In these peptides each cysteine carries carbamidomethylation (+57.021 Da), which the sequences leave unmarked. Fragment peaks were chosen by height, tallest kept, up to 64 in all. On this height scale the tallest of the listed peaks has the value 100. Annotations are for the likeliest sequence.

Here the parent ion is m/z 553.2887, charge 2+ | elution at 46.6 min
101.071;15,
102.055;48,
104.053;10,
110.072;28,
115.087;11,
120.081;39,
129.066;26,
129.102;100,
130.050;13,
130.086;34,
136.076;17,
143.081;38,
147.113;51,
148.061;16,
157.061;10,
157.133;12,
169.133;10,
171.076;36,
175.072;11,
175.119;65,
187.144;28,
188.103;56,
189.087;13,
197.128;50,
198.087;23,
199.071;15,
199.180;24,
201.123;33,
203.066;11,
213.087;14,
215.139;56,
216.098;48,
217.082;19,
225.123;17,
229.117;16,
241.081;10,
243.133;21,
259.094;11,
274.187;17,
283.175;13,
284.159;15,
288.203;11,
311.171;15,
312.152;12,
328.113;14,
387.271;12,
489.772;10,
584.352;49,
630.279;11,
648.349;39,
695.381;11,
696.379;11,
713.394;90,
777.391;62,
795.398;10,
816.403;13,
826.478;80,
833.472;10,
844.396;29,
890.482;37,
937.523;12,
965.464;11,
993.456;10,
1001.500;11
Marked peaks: Imm-E (102.055), Imm-M (104.053), y1 (175.119), a2 (188.103), b2-H2O (198.087), b2-NH3 (199.071), b2 (216.098), y2 (274.187), b3-H2O (311.171), b3-NH3 (312.152), y3 (387.271), y5-CH4SO (584.352), y5 (648.349), y6-CH4SO (713.394), y6 (777.391), y7-CH4SO (826.478), y7 (890.482)
Candidate: NTLENM[Oxidation]LVR
Assignment confidence: very strong, 99%
Modified residues: oxidation on M6; Chemical formula: C45H80N14O16S; Precursor error: +2.8 ppm; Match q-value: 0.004; Taxon: Homo sapiens; Observed mass: 1104.563 Da; Order taken from the database: N1-T2, N5-M6

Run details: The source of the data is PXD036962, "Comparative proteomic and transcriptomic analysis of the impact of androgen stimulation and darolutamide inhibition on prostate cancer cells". The biological material was derived from Homo sapiens. The sample: strain: VCaP; material: prostate cancer cell line. Digestion of the proteins employed trypsin. How were the spectra acquired? On Q Exactive Plus, using HCD.